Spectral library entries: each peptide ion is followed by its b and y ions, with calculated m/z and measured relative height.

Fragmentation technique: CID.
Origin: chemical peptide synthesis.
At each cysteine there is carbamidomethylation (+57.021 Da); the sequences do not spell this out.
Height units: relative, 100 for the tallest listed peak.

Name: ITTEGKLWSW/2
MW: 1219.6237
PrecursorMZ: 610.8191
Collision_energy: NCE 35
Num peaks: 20
205.097 23 y1
215.139 23 b2
292.129 61 y2
372.219 2 b7 2+
445.229 11 b4
478.208 20 y3
502.251 3 b5
503.753 66 y8 2+
508.774 6 b9 2+
554.277 9 y9 2+
591.293 9 y4
630.346 11 b6
719.388 6 y5
743.430 25 b7
776.409 55 y6
905.452 22 y7
929.509 94 b8
1006.499 100 y8
1016.541 56 b9
1107.547 9 y9

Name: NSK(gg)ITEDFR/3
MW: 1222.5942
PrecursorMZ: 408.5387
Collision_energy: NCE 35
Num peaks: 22
175.119 13 y1
202.082 21 b2
219.111 5 y3 2+
222.614 3 b3 2+
279.156 16 b4 2+
283.632 16 y4 2+
322.187 41 y2
329.680 26 b5 2+
334.156 82 y5 2+
390.698 30 y6 2+
394.201 29 b6 2+
437.214 68 y3
444.220 20 b3
451.714 10 b7 2+
511.767 100 y7 2+
525.249 3 b8 2+
555.283 57 y8 2+
557.304 25 b4
566.257 76 y4
658.352 4 b5
667.305 44 y5
780.389 3 y6

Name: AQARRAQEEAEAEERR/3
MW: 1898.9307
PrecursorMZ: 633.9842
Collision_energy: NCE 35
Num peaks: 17
330.675 2 y5 2+
331.220 7 y2
430.715 4 y7 2+
456.244 14 b8 2+
460.263 5 y3
495.236 4 y8 2+
520.765 11 b9 2+
556.284 4 b10 2+
620.805 18 b11 2+
656.324 5 b12 2+
659.305 4 y11 2+
660.342 4 y5
720.845 28 b13 2+
785.366 35 b14 2+
860.422 2 y7
863.417 100 b15 2+
911.481 4 b8

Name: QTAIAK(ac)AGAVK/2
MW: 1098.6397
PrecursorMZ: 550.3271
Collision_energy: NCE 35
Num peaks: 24
230.114 8 b2
246.181 6 y2
301.151 4 b3
317.218 7 y3
328.192 1 b6 2+
343.713 2 y7 2+
374.240 18 y4
400.255 9 y8 2+
414.235 9 b4
435.774 6 y9 2+
445.277 41 y5
477.274 1 b10 2+
485.272 8 b5
486.298 4 y10 2+
615.382 35 y6
655.377 3 b6
686.420 100 y7
726.414 3 b7
783.436 2 b8
799.504 15 y8
854.473 2 b9
870.541 21 y9
953.541 8 b10
971.588 3 y10

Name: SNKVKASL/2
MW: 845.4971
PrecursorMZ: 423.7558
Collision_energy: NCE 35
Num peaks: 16
132.102 6 y1
202.082 22 b2
219.134 19 y2
290.171 7 y3
314.692 14 b6 2+
323.218 28 y6 2+
330.177 16 b3
358.208 25 b7 2+
380.240 23 y7 2+
418.266 26 y4
429.246 17 b4
517.334 100 y5
557.341 10 b5
628.378 17 b6
645.429 61 y6
715.410 10 b7

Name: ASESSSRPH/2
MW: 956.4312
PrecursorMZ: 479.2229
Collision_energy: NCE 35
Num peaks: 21
156.077 8 y1
159.076 9 b2
253.130 26 y2
288.119 5 b3
292.151 3 y5 2+
335.667 15 y6 2+
353.162 2 b7 2+
375.151 8 b4
400.188 56 y7 2+
401.688 8 b8 2+
409.231 17 y3
443.704 79 y8 2+
462.183 15 b5
496.263 49 y4
549.215 2 b6
583.295 70 y5
670.327 100 y6
705.316 54 b7
799.369 26 y7
802.369 7 b8
886.401 2 y8

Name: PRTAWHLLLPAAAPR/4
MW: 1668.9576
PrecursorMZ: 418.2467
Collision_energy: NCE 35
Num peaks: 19
172.108 2 y3 2+
175.119 3 y1
207.627 5 y4 2+
272.172 25 y2
291.672 14 y6 2+
343.209 18 y3
363.550 3 b9 3+
395.901 28 b10 3+
414.246 21 y4
426.246 3 b4
443.259 8 b12 3+
466.938 6 b13 3+
485.283 8 y5
488.280 6 b8 2+
544.822 100 b9 2+
582.336 2 y6
628.867 43 b11 2+
664.385 29 b12 2+
699.904 1 b13 2+

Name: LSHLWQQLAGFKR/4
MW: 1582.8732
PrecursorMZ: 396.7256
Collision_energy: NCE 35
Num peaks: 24
175.119 1 y1
225.645 3 y3 2+
254.156 2 y4 2+
289.674 5 y5 2+
316.519 2 y8 3+
319.176 12 b5 2+
338.182 4 b3
346.216 11 y6 2+
378.545 5 y9 3+
383.206 5 b6 2+
410.245 18 y7 2+
416.240 4 y10 3+
447.235 4 b7 2+
451.266 2 b4
461.926 6 y11 3+
474.275 18 y8 2+
490.937 100 y12 3+
503.777 1 b8 2+
507.304 7 y4
567.314 2 y9 2+
567.806 3 b10 2+
578.341 5 y5
623.856 4 y10 2+
637.346 2 b5

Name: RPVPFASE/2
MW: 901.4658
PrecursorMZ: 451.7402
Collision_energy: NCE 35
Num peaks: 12
148.060 25 y1
235.092 71 y2
254.161 29 b2
306.130 9 y3
334.698 9 b6 2+
353.230 64 b3
378.214 36 b7 2+
550.251 54 y5
597.351 22 b5
649.319 20 y6
668.388 100 b6
755.420 58 b7